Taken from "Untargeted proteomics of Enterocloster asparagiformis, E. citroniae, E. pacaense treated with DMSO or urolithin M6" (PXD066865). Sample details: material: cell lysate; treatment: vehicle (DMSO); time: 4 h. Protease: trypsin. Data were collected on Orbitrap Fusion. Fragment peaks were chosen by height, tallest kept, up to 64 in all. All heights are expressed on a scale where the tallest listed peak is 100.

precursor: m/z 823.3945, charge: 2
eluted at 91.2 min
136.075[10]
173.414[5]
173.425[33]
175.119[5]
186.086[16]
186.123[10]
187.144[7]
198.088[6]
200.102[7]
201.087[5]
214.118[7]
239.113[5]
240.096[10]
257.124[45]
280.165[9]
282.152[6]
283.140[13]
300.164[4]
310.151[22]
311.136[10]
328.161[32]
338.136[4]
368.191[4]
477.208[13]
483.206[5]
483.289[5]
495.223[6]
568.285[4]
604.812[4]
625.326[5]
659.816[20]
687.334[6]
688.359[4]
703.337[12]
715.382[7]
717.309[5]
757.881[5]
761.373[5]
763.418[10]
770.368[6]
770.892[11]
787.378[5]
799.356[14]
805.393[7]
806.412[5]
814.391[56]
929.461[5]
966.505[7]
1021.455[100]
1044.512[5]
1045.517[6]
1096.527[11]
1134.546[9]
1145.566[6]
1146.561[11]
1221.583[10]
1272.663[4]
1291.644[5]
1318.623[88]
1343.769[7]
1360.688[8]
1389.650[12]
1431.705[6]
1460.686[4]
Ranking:
1. QGAAPSIPSRDEVDGF	90%
Modifications: none
Formula: C70H108N20O26
Calculated mass: 1644.7744 Da
Share of listed intensity explained: 60%
Bond coverage: 7 of 15
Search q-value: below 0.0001
Protein's organism: Enterocloster citroniae
Neutral mass: 1644.774 Da
Order not fixed by the main ion series: Q1-G2, P8-V13, D14-F16
Fragment assignments: 338.136 y3, 1021.455 y9, 1134.546 y10, 1221.583 y11, 1318.623 y12, 659.816 y12²⁺, 1389.650 y13, 1460.686 y14, 186.086 b2, 257.124 b3, 328.161 b4, 625.326 b7, 239.113 b3-H2O, 240.096 b3-NH3, 310.151 b4-H2O, 311.136 b4-NH3, 495.223 b6-NH3, 1291.644 b13-NH3, 703.337 b14-H2O²⁺, 300.164 a4, 814.391 precursor-H2O²⁺, 200.102 internal GAA